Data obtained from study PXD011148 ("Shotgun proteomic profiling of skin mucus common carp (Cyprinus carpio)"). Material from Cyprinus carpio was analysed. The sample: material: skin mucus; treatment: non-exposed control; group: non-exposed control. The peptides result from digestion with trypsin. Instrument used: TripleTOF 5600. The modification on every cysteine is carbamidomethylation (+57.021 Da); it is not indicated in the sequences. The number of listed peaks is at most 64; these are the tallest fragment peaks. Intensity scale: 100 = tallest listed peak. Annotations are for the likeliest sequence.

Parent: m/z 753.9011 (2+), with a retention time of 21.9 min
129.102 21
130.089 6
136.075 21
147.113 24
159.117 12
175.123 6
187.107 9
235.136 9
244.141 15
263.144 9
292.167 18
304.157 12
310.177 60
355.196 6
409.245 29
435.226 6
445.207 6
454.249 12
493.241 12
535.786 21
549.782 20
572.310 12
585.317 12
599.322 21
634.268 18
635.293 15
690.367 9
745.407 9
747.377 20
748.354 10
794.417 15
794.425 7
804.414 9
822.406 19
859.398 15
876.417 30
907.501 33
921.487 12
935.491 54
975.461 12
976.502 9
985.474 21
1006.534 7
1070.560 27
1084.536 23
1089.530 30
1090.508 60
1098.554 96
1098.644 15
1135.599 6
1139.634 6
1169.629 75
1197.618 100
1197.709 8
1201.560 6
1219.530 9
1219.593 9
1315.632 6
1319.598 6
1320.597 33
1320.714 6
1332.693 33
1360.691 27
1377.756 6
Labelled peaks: 129.10 is y1-H2O, 130.09 is y1-NH3, 136.08 is immonium Y, 147.11 is y1, 244.14 is b2, 292.17 is y2-H2O, 310.18 is y2, 409.25 is y3, 435.23 is internal SYAI, 549.78 is b9^2, 572.31 is y4, 599.32 is b10^2, 794.42 is a7, 804.41 is b7-H2O, 822.41 is b7, 907.50 is a8, 935.49 is b8, 1006.53 is y8, 1070.56 is a9, 1098.55 is b9, 1169.63 is a10, 1197.62 is b10, 1332.69 is a11, 1360.69 is b11
Assignment: SRKESYAIYVYK
Confidence in the match: confident
Elemental formula: C70H107N17O20; Cleavages seen: 7 of 11; Precursor neutral mass: 1505.788 Da; Order not fixed by the main ion series: S1-R2, K3-E4, S5-A7